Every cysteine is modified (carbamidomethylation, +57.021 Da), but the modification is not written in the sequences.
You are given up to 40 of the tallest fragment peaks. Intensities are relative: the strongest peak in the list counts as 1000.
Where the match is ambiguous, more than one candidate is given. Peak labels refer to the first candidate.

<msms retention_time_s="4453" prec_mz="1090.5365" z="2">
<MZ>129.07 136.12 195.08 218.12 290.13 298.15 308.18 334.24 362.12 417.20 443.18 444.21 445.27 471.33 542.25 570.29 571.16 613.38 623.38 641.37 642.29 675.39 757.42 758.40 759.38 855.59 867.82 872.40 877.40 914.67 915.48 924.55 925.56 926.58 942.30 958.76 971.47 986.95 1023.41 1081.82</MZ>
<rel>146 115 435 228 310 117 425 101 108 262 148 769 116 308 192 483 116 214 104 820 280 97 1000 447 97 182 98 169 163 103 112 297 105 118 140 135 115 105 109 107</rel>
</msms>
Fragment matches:
129.07  y_1-H2O
136.12  immonium Y
195.08  b_2
218.12  y_2
290.13  b_3-H2O
308.18  b_3
443.18  a_4
444.21  y_4
445.27  y_4 M+1
471.33  b_4
542.25  a_5
570.29  b_5
571.16  b_5 M+1
613.38  a_6
623.38  b_6-H2O
641.37  b_6
757.42  y_7
758.40  y_7 M+1
855.59  y_16 2+
872.40  y_8
924.55  b_9
925.56  b_9 M+1
971.47  y_9
1023.41  b_10
1081.82  parent-H2O 2+
ID: HGIYVAPADVWVDPSEPEAK, probability 0.99
PTMs: none; Monoisotopic mass: 2179.0586 Da; Share of listed intensity explained: 79%; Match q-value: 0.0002; Neutral mass: 2179.058 Da

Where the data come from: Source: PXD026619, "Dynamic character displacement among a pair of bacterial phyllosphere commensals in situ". The study's record names Rhizobium sp. Leaf68 and Sphingomonas sp. Leaf257. Cell pellets lysed in urea with sonication, reduced, alkylated, trypsin digested, C18 desalted; analysed by nanoUPLC on Orbitrap Fusion Tribrid, 3% ACN/0.1% FA resolubilization. Digestion of the proteins employed trypsin. Which instrument and fragmentation? Orbitrap Fusion and HCD. Fragment tolerance: 0.5 m/z.